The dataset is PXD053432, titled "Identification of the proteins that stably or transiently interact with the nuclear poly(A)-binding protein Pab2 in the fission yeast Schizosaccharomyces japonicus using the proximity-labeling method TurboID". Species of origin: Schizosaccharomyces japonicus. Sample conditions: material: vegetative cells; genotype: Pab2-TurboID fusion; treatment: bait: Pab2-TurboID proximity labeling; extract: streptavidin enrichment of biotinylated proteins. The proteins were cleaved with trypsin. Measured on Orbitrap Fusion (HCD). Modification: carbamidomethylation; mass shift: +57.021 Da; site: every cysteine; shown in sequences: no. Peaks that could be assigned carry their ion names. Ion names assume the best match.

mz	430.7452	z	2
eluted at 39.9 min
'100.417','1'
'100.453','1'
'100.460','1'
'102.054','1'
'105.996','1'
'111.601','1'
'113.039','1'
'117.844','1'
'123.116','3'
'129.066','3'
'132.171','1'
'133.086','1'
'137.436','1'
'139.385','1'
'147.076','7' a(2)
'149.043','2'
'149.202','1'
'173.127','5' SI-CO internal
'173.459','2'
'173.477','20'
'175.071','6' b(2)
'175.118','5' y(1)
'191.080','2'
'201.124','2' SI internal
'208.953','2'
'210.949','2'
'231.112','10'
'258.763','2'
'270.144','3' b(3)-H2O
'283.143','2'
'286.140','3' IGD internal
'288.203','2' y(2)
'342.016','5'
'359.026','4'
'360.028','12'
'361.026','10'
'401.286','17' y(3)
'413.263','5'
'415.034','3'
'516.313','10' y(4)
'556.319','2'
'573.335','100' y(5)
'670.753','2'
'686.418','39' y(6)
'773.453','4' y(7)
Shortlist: {"SSIGDLLR": 0.99}
Bond coverage: 7 of 7
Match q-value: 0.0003
Source protein: Myosin II light chain (cdc4, B6JV27)
Protein's organism: Schizosaccharomyces japonicus
Precursor neutral mass: 859.476 Da
Residues whose order the peaks leave open: none